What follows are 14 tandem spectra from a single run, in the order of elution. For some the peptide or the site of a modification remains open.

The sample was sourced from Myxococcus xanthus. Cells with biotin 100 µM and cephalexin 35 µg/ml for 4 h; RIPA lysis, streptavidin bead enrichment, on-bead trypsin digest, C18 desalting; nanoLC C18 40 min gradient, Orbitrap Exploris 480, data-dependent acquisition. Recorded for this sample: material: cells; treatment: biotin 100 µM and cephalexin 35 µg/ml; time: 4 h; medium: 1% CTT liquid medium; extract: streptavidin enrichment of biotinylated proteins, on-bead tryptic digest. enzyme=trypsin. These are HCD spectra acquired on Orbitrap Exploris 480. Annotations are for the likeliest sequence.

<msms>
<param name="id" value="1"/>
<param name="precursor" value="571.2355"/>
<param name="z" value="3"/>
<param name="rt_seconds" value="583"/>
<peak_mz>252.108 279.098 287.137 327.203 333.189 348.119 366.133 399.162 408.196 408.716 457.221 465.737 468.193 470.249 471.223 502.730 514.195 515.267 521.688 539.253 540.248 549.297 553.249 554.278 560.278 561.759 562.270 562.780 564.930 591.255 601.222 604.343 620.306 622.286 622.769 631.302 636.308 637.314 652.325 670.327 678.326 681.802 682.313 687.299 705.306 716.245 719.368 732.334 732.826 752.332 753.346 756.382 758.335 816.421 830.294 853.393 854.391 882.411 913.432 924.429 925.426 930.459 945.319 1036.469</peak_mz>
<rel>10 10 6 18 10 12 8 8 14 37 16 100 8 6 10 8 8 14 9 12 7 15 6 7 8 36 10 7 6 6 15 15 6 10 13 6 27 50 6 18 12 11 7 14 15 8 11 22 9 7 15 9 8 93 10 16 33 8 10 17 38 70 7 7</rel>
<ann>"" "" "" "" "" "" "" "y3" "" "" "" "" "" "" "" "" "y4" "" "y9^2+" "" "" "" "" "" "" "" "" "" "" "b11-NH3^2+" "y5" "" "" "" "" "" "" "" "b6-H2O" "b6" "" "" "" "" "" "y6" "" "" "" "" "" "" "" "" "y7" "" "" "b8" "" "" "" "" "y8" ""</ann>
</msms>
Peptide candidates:
1. IFHNTGPDNDSDHNE: 0.90
Molecular formula: C70H98N22O29 | Bond coverage: 7 of 14 | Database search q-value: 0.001

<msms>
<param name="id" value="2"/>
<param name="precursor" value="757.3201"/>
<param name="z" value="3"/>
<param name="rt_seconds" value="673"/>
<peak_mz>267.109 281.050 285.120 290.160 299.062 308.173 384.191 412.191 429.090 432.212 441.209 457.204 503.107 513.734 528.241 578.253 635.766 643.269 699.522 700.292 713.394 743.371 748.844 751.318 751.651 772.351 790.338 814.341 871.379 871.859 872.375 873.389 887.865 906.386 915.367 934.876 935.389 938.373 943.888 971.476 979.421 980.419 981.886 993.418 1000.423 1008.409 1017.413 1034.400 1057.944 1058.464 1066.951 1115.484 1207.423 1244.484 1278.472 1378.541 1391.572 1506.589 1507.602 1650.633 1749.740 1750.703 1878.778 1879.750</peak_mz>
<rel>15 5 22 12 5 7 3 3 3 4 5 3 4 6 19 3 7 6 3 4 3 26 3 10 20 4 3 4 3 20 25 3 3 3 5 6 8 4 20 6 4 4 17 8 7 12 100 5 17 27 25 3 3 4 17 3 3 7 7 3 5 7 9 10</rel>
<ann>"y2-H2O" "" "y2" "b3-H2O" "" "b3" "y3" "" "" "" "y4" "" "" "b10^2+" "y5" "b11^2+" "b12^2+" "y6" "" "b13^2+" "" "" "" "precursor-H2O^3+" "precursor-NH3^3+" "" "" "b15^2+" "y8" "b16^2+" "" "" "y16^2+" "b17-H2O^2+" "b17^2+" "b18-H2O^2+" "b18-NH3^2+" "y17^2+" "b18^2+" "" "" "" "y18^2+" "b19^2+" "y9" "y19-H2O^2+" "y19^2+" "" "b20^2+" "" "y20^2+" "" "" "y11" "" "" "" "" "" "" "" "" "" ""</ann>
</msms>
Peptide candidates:
1. HVASTGSRDDEDEDLDSGVEH: 0.99
Molecular formula: C89H136N28O42 | Bond coverage: 15 of 20 | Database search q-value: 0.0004

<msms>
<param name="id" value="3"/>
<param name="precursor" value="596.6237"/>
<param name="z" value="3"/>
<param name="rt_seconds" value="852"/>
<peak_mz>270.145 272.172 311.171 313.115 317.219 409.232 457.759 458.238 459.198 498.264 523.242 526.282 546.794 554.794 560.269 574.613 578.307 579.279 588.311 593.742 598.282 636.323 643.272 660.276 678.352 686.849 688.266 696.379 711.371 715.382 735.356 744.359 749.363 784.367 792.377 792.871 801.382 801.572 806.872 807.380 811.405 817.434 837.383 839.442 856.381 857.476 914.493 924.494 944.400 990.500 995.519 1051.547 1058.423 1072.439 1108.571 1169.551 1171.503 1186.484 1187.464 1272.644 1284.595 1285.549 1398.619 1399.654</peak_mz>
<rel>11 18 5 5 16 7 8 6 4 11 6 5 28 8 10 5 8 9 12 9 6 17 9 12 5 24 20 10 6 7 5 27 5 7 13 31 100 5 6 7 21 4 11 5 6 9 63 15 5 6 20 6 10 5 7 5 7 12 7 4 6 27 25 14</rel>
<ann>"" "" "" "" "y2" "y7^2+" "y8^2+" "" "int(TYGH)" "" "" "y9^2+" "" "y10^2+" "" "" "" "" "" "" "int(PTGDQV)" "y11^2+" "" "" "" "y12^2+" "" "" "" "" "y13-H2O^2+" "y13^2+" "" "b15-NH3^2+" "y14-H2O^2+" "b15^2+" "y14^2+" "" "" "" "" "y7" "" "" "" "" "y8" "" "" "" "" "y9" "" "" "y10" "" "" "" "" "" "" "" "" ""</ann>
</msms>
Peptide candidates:
1. SVNDTYGHPTGDQVLK[Carbamidomethyl]: 0.40
2. SVNDTYGHPTGD[Carbamidomethyl]QVLK: 0.25
3. anything else: 0.35

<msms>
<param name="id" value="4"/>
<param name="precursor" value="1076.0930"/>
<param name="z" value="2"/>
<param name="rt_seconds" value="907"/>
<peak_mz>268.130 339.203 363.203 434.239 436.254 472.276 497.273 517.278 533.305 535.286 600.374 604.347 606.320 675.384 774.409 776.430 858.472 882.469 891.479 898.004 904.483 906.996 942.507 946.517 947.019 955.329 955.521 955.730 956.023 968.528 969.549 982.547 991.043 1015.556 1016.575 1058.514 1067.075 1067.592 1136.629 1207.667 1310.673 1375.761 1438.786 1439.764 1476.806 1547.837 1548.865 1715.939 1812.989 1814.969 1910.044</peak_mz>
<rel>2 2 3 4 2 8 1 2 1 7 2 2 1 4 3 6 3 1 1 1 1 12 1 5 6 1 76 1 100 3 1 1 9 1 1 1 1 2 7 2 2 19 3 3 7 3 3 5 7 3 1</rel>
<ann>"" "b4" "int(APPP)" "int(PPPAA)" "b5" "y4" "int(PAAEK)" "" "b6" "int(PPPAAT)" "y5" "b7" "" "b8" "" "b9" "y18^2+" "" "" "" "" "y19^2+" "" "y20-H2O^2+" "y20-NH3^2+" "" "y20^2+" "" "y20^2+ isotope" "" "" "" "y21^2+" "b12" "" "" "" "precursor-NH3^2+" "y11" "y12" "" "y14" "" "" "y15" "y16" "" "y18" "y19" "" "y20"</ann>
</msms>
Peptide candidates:
1. VAAPPPAATPAAPAPAAEKPVEK: 0.99
Molecular formula: C98H159N25O29 | Bond coverage: 12 of 22 | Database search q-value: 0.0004

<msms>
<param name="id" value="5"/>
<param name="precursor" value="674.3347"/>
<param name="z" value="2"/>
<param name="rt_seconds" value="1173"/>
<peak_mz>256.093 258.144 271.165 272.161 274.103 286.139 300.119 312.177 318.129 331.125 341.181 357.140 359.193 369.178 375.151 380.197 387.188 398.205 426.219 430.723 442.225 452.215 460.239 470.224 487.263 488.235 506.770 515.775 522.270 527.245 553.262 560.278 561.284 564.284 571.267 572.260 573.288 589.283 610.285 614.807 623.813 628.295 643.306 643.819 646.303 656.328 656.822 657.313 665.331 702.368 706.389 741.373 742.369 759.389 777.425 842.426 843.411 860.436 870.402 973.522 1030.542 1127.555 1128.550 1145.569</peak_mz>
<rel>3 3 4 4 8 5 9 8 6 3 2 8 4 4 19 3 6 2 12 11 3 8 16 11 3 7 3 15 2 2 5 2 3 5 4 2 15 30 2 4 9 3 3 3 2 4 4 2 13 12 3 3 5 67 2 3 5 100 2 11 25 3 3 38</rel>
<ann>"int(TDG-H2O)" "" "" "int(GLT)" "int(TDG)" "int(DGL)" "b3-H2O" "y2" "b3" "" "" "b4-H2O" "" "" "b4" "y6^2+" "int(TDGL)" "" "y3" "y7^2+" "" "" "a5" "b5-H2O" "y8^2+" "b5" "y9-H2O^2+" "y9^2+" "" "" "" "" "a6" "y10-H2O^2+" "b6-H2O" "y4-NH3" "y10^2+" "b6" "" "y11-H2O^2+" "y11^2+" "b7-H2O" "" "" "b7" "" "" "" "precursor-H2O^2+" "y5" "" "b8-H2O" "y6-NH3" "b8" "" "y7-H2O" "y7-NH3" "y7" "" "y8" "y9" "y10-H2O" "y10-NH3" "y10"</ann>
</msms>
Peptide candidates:
1. TTDGLTGLYNHR: 0.99
Molecular formula: C57H90N18O20 | Bond coverage: 10 of 11 | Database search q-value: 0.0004

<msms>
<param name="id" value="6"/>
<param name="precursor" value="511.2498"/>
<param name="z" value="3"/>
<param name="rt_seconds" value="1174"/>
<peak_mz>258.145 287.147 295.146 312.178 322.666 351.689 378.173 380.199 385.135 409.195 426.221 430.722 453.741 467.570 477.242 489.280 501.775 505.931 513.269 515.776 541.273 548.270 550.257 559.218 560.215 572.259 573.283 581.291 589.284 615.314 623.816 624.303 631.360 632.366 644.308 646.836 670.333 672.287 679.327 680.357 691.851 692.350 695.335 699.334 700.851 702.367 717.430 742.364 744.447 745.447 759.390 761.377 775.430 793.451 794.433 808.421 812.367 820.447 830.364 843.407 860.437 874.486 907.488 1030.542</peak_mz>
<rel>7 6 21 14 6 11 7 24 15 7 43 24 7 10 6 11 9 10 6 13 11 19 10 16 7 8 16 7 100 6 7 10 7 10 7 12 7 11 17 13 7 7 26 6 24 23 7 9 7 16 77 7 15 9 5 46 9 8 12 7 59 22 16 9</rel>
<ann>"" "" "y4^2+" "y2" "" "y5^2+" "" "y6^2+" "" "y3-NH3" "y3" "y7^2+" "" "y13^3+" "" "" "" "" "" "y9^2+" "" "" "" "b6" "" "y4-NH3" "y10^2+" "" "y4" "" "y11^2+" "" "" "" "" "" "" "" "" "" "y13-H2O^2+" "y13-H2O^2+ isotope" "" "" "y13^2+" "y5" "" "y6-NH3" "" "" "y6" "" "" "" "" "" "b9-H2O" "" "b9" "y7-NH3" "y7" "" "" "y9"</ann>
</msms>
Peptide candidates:
1. MAT[Dehydrated]TDGLTGLYNHR: 0.75
2. MATT[Dehydrated]DGLTGLYNHR: 0.10
3. anything else: 0.15

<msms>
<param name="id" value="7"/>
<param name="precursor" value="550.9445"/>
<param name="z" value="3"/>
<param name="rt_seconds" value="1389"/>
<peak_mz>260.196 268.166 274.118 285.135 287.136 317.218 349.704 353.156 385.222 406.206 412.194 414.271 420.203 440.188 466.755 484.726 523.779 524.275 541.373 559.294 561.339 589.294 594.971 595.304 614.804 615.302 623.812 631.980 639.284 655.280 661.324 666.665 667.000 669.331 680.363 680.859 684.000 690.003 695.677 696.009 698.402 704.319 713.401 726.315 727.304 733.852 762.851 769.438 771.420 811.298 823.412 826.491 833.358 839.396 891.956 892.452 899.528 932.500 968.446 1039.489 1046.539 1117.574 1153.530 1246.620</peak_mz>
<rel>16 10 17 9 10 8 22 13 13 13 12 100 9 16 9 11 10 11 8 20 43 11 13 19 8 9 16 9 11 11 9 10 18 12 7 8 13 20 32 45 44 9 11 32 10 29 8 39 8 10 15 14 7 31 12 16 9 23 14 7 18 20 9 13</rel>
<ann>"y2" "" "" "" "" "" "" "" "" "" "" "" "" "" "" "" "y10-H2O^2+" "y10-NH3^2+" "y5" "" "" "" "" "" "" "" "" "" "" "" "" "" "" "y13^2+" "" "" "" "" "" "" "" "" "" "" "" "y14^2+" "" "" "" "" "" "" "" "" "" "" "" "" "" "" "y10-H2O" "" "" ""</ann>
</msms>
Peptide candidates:
1. ALEGDTSDIGEPAILK with a sodium ion in place of a proton (+21.982 Da); the site is not settled: 0.40
2. anything else: 0.60

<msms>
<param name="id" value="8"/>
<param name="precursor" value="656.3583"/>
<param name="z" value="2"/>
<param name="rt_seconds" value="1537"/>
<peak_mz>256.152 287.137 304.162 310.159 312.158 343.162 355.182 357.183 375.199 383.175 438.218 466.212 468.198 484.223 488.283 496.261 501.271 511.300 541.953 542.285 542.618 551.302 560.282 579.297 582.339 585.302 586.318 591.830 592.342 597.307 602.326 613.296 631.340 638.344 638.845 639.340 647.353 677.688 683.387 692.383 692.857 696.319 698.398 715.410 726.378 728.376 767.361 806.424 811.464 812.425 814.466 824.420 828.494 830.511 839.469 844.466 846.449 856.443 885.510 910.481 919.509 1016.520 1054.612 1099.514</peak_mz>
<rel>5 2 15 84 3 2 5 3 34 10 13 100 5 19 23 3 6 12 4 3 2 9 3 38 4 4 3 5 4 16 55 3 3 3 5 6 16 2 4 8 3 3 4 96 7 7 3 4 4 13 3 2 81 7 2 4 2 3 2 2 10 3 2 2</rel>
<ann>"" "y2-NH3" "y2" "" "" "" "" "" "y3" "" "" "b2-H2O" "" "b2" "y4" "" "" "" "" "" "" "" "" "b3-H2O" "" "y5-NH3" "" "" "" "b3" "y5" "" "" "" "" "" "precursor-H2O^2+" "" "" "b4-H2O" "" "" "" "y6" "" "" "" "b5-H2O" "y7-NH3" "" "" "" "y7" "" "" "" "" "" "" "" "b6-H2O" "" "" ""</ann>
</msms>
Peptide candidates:
1. EK[Biotin]ILNLAER: 0.90
Molecular formula: C57H98N16O17S | Bond coverage: 6 of 8 | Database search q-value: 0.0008

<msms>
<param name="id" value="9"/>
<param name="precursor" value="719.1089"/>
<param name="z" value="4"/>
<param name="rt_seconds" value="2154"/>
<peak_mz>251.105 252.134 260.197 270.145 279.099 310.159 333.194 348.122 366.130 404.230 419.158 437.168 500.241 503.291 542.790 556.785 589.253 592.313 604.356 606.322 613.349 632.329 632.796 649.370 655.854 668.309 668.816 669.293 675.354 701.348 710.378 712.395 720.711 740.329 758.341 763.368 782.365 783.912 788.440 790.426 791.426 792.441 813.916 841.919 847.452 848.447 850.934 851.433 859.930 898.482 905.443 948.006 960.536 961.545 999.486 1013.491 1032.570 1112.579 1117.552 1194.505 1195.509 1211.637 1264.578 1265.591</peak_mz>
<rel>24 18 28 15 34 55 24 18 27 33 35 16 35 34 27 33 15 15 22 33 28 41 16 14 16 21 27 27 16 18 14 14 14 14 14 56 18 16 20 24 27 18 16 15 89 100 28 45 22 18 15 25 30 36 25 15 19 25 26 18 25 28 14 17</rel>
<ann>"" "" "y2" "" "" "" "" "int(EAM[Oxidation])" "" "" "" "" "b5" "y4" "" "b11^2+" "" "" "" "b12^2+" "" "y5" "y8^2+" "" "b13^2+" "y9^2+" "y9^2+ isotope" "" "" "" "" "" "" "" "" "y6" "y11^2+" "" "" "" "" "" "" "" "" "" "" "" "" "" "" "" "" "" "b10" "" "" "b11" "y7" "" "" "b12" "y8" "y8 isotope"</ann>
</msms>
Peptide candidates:
1. VGDEVKEGQGLVVVEAM[Oxidation]K[Biotin]MENELK: 0.90
Molecular formula: C122H205N31O42S3 | Bond coverage: 12 of 23 | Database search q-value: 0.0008

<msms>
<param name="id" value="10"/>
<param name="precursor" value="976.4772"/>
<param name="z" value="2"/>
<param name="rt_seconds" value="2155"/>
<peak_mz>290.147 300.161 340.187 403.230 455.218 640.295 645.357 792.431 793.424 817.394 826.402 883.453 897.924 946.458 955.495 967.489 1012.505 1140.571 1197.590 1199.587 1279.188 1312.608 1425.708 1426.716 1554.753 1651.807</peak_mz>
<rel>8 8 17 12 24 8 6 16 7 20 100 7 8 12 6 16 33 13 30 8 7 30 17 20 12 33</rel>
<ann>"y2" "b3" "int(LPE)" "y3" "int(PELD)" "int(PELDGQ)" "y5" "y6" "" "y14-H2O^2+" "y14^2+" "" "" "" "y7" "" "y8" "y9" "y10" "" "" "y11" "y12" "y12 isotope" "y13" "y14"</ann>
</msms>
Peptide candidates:
1. DALPELDGQGYFELLDR selected as M+1: 0.99
Molecular formula: C87H131N21O30 | Bond coverage: 12 of 16 | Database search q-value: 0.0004

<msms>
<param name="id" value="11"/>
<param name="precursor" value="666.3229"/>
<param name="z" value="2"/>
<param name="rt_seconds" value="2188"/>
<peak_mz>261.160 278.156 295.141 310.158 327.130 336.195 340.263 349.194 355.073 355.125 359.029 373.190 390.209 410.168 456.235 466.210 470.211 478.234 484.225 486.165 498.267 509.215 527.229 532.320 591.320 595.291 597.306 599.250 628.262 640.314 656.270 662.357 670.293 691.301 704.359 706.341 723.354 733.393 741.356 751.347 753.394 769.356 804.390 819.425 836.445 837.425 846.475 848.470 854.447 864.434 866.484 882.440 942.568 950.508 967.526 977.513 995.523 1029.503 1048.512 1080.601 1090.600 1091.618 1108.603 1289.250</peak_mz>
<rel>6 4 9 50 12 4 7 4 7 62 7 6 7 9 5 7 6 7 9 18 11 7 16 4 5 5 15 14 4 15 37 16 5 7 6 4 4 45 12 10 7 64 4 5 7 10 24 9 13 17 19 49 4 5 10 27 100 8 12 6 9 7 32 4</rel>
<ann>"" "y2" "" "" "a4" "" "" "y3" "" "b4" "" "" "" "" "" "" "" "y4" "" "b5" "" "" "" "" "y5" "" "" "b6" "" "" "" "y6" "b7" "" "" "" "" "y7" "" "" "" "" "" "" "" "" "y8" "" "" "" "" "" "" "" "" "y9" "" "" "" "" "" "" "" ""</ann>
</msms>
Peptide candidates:
1. AN[Ammonia-loss]GEMLAAIEAMK: 0.70
2. anything else: 0.30

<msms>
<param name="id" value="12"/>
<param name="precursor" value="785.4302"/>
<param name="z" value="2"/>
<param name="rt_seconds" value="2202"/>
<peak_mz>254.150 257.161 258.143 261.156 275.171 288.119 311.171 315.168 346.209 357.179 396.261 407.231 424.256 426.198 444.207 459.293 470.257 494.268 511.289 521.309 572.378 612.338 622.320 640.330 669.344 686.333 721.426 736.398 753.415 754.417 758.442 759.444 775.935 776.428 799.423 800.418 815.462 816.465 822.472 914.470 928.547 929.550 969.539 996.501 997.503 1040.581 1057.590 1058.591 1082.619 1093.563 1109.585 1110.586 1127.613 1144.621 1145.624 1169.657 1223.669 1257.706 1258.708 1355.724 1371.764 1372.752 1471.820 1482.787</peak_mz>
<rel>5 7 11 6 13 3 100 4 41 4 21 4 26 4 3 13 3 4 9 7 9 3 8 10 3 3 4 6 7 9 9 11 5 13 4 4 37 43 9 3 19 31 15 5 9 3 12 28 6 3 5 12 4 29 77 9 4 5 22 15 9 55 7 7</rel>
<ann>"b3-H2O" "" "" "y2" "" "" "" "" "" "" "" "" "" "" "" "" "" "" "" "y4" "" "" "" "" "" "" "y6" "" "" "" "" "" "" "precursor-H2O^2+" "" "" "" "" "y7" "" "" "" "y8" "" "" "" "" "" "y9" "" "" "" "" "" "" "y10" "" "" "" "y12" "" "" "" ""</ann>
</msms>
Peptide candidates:
1. LTGESLFTTVFLNK: 0.90
Molecular formula: C73H116N16O22 | Bond coverage: 8 of 13 | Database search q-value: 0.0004

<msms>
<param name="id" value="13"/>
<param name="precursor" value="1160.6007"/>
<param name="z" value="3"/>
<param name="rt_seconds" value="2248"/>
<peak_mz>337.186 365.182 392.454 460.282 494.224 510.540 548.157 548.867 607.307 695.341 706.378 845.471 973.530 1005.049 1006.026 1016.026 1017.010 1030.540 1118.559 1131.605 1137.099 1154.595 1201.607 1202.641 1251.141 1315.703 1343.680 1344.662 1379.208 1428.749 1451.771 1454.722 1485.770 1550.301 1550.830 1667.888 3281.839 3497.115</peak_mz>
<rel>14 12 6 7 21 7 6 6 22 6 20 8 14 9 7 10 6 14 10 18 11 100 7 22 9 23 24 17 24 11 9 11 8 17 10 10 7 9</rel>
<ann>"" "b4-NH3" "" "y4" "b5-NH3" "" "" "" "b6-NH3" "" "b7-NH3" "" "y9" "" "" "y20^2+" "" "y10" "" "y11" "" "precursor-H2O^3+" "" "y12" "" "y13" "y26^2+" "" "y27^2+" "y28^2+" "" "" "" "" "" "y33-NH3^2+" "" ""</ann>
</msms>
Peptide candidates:
1. QPGVELVAGEVEQLPEDGPVVIATGPLTSDALTR with a sodium ion in place of a proton (+21.982 Da); the site is not settled: 0.40
2. anything else: 0.60

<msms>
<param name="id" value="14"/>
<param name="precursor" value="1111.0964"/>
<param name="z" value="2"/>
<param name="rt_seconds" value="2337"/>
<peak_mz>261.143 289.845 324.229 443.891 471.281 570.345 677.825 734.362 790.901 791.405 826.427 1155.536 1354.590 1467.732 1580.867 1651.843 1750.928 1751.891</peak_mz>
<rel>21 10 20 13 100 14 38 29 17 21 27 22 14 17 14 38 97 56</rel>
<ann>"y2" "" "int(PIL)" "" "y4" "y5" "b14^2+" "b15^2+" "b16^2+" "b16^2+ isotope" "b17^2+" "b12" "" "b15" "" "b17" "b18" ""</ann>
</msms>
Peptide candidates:
1. GVTHYEGSGPAVQALLAVPILE: 0.90
Molecular formula: C101H161N25O31 | Bond coverage: 7 of 21 | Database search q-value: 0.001